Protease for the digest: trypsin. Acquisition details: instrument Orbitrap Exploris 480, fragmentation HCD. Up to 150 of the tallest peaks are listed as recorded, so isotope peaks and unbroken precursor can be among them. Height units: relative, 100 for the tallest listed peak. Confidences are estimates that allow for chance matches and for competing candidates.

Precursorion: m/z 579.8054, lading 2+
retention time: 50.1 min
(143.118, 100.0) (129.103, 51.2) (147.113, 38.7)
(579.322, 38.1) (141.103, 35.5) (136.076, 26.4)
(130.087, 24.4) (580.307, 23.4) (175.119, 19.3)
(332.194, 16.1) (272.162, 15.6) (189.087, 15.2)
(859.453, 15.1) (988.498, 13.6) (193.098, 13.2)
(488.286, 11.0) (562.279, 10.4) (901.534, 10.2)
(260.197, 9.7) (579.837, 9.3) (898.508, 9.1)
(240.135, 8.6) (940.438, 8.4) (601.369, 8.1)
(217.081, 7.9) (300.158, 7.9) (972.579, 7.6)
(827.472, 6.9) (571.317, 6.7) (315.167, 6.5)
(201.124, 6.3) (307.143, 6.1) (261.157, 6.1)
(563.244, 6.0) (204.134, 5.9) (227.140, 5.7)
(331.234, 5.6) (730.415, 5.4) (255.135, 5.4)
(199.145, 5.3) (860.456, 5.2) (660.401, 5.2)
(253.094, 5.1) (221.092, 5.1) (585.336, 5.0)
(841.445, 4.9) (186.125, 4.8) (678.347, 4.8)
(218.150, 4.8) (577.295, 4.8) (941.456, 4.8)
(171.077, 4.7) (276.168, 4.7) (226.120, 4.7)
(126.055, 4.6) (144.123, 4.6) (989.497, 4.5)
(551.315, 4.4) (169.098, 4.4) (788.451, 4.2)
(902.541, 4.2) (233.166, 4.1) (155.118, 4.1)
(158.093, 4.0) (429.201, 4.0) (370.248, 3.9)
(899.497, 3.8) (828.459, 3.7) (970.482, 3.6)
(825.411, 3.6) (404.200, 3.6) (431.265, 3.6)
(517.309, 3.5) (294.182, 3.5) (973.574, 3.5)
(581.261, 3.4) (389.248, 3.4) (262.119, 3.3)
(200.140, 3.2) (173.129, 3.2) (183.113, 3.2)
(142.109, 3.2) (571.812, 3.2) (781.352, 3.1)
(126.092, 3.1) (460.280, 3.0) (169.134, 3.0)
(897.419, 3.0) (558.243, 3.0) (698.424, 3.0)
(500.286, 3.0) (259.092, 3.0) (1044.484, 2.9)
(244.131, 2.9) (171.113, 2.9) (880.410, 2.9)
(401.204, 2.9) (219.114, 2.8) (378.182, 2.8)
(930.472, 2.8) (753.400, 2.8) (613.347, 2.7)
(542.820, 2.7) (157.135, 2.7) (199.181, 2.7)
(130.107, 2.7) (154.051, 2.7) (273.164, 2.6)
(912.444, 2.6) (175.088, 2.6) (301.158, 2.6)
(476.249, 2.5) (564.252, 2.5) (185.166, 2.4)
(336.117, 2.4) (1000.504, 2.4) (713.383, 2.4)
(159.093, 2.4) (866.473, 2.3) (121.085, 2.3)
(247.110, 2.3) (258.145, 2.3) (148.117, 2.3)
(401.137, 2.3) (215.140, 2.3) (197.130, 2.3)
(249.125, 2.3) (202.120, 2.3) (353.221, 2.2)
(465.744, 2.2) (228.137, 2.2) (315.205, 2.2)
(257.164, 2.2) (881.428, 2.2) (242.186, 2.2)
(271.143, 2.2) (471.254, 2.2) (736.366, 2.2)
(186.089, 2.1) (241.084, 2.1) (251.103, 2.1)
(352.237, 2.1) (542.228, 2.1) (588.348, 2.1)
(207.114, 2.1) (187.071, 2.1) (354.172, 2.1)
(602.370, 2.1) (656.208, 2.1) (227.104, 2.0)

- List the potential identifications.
  - [Carbamidomethyl]-IEEELGVNAK (0.90)

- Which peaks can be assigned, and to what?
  [(129.103, "y1-H2O"), (130.087, "y1-NH3"), (130.107, "y1-H2O 13C"), (143.118, "a1"), (144.123, "a1 13C"), (147.113, "y1"), (148.117, "y1 13C"), (171.113, "b1"), (200.140, "y2-H2O"), (201.124, "y2-NH3"), (218.150, "y2"), (271.143, "GVN internal"), (272.162, "a2"), (273.164, "a2 13C"), (300.158, "b2"), (301.158, "b2 13C"), (315.167, "y3-NH3"), (332.194, "y3"), (401.204, "a3"), (429.201, "b3"), (431.265, "y4"), (471.254, "y5-NH3"), (488.286, "y5"), (558.243, "b4"), (601.369, "y6"), (602.370, "y6 13C"), (713.383, "y7-NH3"), (730.415, "y7"), (841.445, "y8-H2O"), (859.453, "y8"), (860.456, "y8 13C"), (941.456, "b8"), (970.482, "y9-H2O"), (988.498, "y9"), (989.497, "y9 13C")]

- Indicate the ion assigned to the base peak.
  The peak at m/z 143.118 is the ion a1, which here means the first residue (I), charge 1+, minus CO.

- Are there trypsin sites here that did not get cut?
  None present.

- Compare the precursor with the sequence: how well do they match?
  m/z calculated: 579.8037. Resulting error: +3.0 ppm.

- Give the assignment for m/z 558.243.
  The peak at m/z 558.243 belongs to b4, i.e. the first 4 residues (IEEE), charge 1+.